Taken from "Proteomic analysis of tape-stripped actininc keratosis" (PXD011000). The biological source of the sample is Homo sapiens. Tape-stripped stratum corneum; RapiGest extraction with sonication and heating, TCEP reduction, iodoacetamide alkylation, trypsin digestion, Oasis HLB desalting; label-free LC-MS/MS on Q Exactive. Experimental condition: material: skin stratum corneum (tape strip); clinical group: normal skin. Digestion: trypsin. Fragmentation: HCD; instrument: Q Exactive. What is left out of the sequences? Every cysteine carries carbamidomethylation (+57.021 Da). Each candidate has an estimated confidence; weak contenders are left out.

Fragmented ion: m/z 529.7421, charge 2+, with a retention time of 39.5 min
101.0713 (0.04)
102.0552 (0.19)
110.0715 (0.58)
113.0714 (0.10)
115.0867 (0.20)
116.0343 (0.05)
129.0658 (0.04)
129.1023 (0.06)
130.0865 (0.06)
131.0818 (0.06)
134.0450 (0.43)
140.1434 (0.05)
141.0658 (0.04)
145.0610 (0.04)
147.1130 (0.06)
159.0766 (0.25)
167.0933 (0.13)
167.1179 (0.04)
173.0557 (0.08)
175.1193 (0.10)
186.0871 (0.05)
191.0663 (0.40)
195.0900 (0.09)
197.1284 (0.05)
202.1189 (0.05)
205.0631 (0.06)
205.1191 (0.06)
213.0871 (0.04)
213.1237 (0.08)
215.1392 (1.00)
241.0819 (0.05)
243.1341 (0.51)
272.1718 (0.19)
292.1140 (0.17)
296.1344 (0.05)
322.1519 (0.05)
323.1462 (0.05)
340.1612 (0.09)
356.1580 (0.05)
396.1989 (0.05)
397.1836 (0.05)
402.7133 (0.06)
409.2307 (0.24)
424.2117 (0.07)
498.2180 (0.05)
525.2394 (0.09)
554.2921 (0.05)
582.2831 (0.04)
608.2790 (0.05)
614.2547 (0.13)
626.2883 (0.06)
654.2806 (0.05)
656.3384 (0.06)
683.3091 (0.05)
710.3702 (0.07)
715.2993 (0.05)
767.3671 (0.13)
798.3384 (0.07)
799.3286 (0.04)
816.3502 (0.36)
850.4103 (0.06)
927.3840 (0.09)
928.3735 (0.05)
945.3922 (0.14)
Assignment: LETTHGQTGD [0.99]
Modifications: none | Elemental formula: C42H67N13O19 | Calculated mass: 1057.4676 Da | Bonds covered: 8 of 9 | Precursor neutral mass: 1057.470 Da | Peptide ends: one end was not made by the enzyme | Order taken from the database: G6-Q7
Peaks accounted for:
101.0713 (0.04) (Imm-Q)
102.0552 (0.19) (Imm-E)
110.0715 (0.58) (Imm-H)
113.0714 (0.10) (?)
115.0867 (0.20) (?)
116.0343 (0.05) (y1-H2O)
129.0658 (0.04) (?)
129.1023 (0.06) (?)
130.0865 (0.06) (?)
131.0818 (0.06) (internal TG-CO)
134.0450 (0.43) (y1)
140.1434 (0.05) (?)
141.0658 (0.04) (internal TG-H2O)
145.0610 (0.04) (?)
147.1130 (0.06) (?)
159.0766 (0.25) (internal TG)
167.0933 (0.13) (?)
167.1179 (0.04) (?)
173.0557 (0.08) (y2-H2O)
175.1193 (0.10) (?)
186.0871 (0.05) (internal GQ)
191.0663 (0.40) (y2)
195.0900 (0.09) (?)
197.1284 (0.05) (?)
202.1189 (0.05) (?)
205.0631 (0.06) (?)
205.1191 (0.06) (?)
213.0871 (0.04) (?)
213.1237 (0.08) (?)
215.1392 (1.00) (a2)
241.0819 (0.05) (?)
243.1341 (0.51) (b2)
272.1718 (0.19) (?)
292.1140 (0.17) (y3)
296.1344 (0.05) (internal THG)
322.1519 (0.05) (internal TTH-H2O)
323.1462 (0.05) (internal HGQ)
340.1612 (0.09) (internal TTH)
356.1580 (0.05) (?)
396.1989 (0.05) (?)
397.1836 (0.05) (internal TTHG)
402.7133 (0.06) (?)
409.2307 (0.24) (?)
424.2117 (0.07) (?)
498.2180 (0.05) (?)
525.2394 (0.09) (?)
554.2921 (0.05) (a5)
582.2831 (0.04) (b5)
608.2790 (0.05) (?)
614.2547 (0.13) (y6)
626.2883 (0.06) (?)
654.2806 (0.05) (?)
656.3384 (0.06) (?)
683.3091 (0.05) (?)
710.3702 (0.07) (?)
715.2993 (0.05) (y7)
767.3671 (0.13) (b7)
798.3384 (0.07) (y8-H2O)
799.3286 (0.04) (y8-NH3)
816.3502 (0.36) (y8)
850.4103 (0.06) (b8-H2O)
927.3840 (0.09) (y9-H2O)
928.3735 (0.05) (y9-NH3)
945.3922 (0.14) (y9)